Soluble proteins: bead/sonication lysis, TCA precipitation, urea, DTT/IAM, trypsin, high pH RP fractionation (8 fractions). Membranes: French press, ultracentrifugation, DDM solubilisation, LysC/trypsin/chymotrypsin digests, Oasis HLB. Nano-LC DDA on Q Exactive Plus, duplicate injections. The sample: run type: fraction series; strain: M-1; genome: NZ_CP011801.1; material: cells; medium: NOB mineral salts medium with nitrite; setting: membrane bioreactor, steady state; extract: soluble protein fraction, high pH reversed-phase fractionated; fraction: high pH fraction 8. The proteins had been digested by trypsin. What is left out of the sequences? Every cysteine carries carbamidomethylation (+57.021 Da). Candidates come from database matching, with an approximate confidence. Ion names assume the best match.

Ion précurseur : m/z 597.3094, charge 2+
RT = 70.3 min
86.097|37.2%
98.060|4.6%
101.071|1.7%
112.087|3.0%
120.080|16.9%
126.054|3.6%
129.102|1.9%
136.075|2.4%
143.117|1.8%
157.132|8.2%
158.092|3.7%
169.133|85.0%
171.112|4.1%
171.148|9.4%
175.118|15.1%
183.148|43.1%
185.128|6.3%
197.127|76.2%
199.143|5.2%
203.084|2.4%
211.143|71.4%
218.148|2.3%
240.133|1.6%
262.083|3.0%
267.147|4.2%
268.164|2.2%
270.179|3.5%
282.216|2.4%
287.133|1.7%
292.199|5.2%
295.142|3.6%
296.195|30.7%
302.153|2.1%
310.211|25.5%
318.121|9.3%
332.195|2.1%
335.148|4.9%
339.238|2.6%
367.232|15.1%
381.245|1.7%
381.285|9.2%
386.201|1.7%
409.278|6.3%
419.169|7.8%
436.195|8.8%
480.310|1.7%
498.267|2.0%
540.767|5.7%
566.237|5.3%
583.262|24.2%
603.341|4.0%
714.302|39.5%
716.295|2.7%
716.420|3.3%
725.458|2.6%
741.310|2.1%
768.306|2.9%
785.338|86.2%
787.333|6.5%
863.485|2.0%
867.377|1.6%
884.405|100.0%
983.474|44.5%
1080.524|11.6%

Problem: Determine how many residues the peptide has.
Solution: 10 residues in total.

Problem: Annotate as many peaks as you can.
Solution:
- y(1), 175.118
- y(2), 335.148
- y(3), 436.195
- y(4), 583.262
- y(5), 714.302
- y(6), 785.338
- y(7), 884.405
- y(8), 983.474
- y(9), 1080.524
- y(9)^2+, 540.767
- b(2), 211.143
- b(3), 310.211
- b(4), 409.278
- b(5), 480.310
- y(1)-17, 158.092
- y(2)-17, 318.121
- y(3)-17, 419.169
- y(4)-17, 566.237
- y(6)-17, 768.306
- y(7)-17, 867.377
- b(3)-18, 292.199
- a(2), 183.148
- a(3), 282.216
- a(4), 381.285
- internal-VA-28, 143.117
- internal-PV-28, 169.133
- internal-VA, 171.112
- internal-VV-28, 171.148
- internal-PV, 197.127
- internal-VV, 199.143
- internal-AM, 203.084
- internal-TC, 262.083
- internal-VVA, 270.179
- internal-PVV, 296.195
- internal-VAM, 302.153
- internal-PVVA, 367.232
- Imm-L/I, 86.097
- Imm-R-17, 112.087
- Imm-F, 120.080

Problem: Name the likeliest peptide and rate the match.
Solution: LPVVAMFTCR [almost certain]

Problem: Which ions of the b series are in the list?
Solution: b2, b3, b4 and b5.

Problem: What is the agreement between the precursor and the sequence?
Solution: The theoretical m/z is 597.3121, which gives an error of -4.5 ppm.